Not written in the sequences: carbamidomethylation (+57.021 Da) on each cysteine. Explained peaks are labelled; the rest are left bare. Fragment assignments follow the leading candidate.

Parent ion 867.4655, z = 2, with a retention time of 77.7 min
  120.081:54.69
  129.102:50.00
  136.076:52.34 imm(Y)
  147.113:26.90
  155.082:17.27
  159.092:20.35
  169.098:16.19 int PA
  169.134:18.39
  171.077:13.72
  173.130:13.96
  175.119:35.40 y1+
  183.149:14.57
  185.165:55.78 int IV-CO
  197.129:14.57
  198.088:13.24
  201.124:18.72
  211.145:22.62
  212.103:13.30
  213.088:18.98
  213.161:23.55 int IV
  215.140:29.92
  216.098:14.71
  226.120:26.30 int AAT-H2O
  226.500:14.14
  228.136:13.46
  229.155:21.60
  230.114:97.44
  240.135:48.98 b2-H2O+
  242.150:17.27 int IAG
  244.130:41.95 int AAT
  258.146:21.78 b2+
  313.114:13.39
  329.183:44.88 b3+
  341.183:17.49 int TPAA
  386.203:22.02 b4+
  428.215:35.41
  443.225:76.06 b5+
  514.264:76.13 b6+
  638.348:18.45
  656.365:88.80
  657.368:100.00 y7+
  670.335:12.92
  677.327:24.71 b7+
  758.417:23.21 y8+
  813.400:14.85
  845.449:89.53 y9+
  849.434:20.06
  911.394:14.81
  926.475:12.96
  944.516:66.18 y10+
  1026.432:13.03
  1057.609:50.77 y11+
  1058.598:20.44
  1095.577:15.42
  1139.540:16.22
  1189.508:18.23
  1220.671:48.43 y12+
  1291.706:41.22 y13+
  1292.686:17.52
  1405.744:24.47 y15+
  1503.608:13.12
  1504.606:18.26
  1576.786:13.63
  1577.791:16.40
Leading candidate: [+43.0058]-TIAGGAYIVSTPAAAATR (90%)
Mods: carbamylation on the N-terminus
Intensity explained: 53%
Bonds covered: 11 of 17
Residues whose order the peaks leave open: T1-I2, P12-T17

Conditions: Sample: Sporothrix sp. Protease used: trypsin. Spectra from Orbitrap Exploris 480, fragmentation method HCD.